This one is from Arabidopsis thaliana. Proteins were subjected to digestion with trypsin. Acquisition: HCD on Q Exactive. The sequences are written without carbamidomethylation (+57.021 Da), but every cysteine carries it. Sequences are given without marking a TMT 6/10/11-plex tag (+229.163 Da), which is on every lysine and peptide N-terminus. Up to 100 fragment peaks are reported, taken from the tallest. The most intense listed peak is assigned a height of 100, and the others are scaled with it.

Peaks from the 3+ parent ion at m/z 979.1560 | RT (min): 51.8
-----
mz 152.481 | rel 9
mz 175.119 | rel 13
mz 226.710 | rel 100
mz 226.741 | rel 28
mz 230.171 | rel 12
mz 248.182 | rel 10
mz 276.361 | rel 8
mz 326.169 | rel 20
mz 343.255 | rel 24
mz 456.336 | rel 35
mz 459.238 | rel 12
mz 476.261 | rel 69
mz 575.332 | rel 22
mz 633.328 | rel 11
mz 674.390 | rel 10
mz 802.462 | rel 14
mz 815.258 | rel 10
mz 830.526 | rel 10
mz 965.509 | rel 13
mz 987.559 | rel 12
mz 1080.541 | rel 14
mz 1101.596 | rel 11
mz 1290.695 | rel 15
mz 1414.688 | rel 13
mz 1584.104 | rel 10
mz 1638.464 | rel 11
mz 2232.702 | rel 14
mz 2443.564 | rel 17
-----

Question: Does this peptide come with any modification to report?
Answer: Negative.

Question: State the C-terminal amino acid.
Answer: It is arginine (R).

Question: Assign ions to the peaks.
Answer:
m/z 175.12: y1 +R
m/z 476.26: y4 +PGF
m/z 575.33: y5 +V
m/z 674.39: y6 +V
m/z 802.46: y7 +Q
m/z 965.51: y8 +Y
m/z 1080.54: y9 +D
m/z 1290.70: y11 +PL
m/z 343.26: b1 +L
m/z 456.34: b2 +L
m/z 987.56: b7
m/z 1101.60: b8 +N
m/z 459.24: y4-NH3
m/z 326.17: int. PLD
m/z 230.17: whole tag

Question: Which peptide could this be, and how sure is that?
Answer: LLPFEGTNGEDENPLDYQVVPGFR
Assignment confidence: 0.99

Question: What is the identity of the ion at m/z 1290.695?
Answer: That's y11 at m/z 1290.695, in other words the last 11 residues (PLDYQVVPGFR), charge 1+.

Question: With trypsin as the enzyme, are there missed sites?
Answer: No missed sites.

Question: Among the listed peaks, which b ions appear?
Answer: b1, b2, b7 and b8.